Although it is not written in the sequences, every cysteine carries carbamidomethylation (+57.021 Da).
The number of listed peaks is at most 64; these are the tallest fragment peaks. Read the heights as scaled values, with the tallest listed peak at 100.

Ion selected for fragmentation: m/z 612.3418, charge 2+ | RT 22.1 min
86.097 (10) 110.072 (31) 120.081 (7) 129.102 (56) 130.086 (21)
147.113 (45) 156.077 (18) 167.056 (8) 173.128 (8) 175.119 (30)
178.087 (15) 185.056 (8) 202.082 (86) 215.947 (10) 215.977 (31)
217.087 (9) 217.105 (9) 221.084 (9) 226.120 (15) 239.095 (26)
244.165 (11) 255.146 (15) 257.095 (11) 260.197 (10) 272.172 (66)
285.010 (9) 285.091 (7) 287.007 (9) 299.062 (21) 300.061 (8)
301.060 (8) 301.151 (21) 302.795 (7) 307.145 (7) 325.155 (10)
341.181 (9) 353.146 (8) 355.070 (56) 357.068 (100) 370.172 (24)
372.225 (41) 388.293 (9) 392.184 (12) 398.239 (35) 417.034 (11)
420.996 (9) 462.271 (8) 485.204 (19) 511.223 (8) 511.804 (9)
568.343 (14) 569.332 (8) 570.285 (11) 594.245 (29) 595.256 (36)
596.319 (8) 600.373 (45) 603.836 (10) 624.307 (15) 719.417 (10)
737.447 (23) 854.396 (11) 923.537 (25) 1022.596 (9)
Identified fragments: 86.10 -> L/I immonium, 110.07 -> H immonium, 129.10 -> y1-H2O, 130.09 -> y1-NH3, 147.11 -> y1, 185.06 -> b2-NH3, 202.08 -> b2, 260.20 -> y2, 301.15 -> b3, 341.18 -> PDK internal, 370.17 -> b4-H2O, 388.29 -> y3, 462.27 -> y8^2+, 511.80 -> y9^2+, 596.32 -> a6, 600.37 -> y5, 624.31 -> b6, 719.42 -> y6-H2O, 923.54 -> y8, 1022.60 -> y9
Peptide: SNVSVHPDKLK
Est. probability: 99%
Modified residues: none | Mass error: +1.7 ppm | Intensity explained: 36% | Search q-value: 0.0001 | Source protein: General transcription factor 3C polypeptide 5 (Gtf3c5, Q8R2T8) | Measured neutral mass: 1222.669 Da | Order taken from the database: S1-N2, S4-H6, P7-D8

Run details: The sample material stems from Mus musculus. The sample: strain: C57BL/6; material: jejunum enterocytes. Enzyme: trypsin. Fragmentation was done with HCD.